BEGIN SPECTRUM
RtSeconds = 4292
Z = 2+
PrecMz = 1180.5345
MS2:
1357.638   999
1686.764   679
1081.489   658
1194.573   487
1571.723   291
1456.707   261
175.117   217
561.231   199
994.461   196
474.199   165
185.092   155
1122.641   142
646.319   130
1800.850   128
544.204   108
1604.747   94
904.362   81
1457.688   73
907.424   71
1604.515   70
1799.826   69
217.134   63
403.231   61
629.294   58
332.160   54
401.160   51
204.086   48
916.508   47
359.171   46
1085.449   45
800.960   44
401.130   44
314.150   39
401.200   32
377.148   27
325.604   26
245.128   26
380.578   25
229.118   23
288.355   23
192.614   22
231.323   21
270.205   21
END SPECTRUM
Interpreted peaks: y1 175.117; y3 403.231; y5 646.319; y7 907.424; y8 994.461; y9 1081.489; y10 1194.573; y11 1357.638; y12 1456.707; y13 1571.723; y14 1686.764; y15 1799.826; b2 185.092; b3 332.160; b5 561.231; b8 904.362; y5-NH3 629.294; b3-H2O 314.150; b5-NH3 544.204; int PF-CO 217.134; int DI 229.118; int PF 245.128; int PFN 359.171; int FND 377.148; int PFND 474.199
Sequences that fit:
1. SPFNDIDDVYLSSNFNELDR (confidence 99%)
Monoisotopic mass: 2359.0604 Da; Precursor error: -2.5 ppm; Explained intensity: 84%; Backbone bonds with an ion: 14 of 19; Neutral mass: 2359.054 Da

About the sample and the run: Sample from Schistosoma mansoni. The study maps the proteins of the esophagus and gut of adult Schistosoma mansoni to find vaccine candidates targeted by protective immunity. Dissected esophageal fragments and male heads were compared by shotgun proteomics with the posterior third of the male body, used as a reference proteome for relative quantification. Sample details: material: esophageal fragment; time: adult, 45 days after mouse infection. enzyme=trypsin.